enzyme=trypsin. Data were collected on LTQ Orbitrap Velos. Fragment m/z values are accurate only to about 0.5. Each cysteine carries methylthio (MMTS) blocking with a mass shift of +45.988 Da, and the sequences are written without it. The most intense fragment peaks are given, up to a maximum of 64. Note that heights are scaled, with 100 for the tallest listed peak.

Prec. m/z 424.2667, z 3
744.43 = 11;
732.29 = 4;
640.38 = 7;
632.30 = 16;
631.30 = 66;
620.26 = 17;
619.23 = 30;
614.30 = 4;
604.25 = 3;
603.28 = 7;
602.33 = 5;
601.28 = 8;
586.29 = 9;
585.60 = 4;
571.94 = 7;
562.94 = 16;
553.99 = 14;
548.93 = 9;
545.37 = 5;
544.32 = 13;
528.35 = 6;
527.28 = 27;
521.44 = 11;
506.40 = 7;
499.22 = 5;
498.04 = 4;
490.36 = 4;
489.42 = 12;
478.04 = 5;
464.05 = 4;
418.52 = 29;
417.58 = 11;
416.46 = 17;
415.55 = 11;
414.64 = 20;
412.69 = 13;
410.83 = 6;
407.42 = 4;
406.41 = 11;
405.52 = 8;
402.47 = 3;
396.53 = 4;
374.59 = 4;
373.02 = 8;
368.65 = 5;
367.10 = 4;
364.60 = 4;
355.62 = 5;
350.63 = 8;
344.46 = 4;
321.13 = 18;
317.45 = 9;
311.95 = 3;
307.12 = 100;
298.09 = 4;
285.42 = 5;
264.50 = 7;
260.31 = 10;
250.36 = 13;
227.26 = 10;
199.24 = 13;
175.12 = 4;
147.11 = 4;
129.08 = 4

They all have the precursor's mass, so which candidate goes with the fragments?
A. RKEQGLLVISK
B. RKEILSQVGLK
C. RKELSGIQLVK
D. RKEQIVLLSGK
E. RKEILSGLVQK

B, i.e. RKEILSQVGLK. b and y ions with a match: 4 for A, 18 for B, 9 for C, 5 for D and 15 for E.

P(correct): 0.99
Fragment ions: 147.11 = y1+ | 260.31 = y2+ | 317.45 = y3+ | 321.13 = b5++ | 416.46 = y4+ | 418.52 = precursor-H2O+++ | 506.40 = b9++ | 527.28 = b4+ | 528.35 = b4+ M+1 | 544.32 = y5+ | 545.37 = y5+ M+1 | 553.99 = b10-H2O++ | 562.94 = b10++ | 631.30 = y6+ | 632.30 = y6+ M+1 | 640.38 = b5+ | 744.43 = y7+